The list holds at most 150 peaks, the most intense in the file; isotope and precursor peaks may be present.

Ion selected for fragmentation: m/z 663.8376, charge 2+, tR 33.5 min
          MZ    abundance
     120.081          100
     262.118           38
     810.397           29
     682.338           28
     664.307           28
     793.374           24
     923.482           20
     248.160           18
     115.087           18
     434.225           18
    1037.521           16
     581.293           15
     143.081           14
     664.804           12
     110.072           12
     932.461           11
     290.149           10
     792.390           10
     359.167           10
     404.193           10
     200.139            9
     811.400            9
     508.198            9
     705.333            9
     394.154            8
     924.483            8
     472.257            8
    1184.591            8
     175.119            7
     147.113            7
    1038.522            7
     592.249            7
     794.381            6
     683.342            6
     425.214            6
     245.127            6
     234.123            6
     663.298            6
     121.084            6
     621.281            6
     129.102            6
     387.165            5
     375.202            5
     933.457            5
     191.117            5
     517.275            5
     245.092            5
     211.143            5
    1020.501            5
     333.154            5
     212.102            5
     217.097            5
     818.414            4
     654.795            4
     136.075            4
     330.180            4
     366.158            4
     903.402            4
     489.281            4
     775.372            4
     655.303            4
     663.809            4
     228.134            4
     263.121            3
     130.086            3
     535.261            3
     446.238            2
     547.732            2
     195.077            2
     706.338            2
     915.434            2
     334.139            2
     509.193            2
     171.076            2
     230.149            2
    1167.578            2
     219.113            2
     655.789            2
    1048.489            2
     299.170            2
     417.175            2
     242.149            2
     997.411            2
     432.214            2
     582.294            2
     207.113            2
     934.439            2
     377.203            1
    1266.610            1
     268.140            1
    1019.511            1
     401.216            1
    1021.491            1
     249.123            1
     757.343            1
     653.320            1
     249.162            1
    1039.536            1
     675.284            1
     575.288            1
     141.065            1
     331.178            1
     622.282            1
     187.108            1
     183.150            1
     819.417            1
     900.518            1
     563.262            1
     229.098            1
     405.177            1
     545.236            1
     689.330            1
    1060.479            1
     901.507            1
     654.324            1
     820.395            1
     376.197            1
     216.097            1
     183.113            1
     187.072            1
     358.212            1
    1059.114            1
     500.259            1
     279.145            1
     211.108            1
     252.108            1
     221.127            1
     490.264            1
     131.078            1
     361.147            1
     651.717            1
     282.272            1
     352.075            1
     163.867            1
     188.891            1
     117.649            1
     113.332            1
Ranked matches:
1. AAFNIQTFGETK (prob. 0.99)
Theoretical neutral mass: 1325.6616 Da
Error: -0.7 ppm
Cleavages seen: 10 of 11
From protein: Deoxyribonuclease-1 (DNASE1, P24855)
Organism: Homo sapiens
Order taken from the database: none
Assignments:
147.113	y1
248.160	y2
377.203	y3
434.225	y4
581.293	y5
682.338	y6
810.397	y7
923.482	y8
1037.521	y9
1184.591	y10
143.081	b2
290.149	b3
404.193	b4
517.275	b5
129.102	y1-H2O
130.086	y1-NH3
230.149	y2-H2O
792.390	y7-H2O
793.374	y7-NH3
1019.511	y9-H2O
1020.501	y9-NH3
387.165	b4-NH3
932.461	b9-H2O
115.087	a2
376.197	a4
489.281	a5
187.072	int. GE
191.117	int. AF-CO
200.139	int. NI-CO
219.113	int. AF
221.127	int. TF-CO
228.134	int. NI
234.123	int. FN-CO
242.149	int. IQ
249.123	int. TF
262.118	int. FN
333.154	int. AFN
334.139	int. FGE
375.202	int. FNI
446.238	int. AFNI
490.264	int. IQTF
120.081	Imm-F
121.084	Imm-F M+1
249.162	y2 M+1
263.121	int. FN M+1
582.294	y5 M+1
683.342	y6 M+1
794.381	y7-NH3 M+1
811.400	y7 M+1
924.483	y8 M+1
933.457	b9-H2O M+1
1038.522	y9 M+1

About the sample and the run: The biological material was derived from Homo sapiens. Sample details: material: urine; clinical group: healthy; extract: protein fraction (ultrafiltration retentate, digested); fraction: fraction 3-5; method: LC-MS/MS, Q Exactive. The fragments were produced by HCD.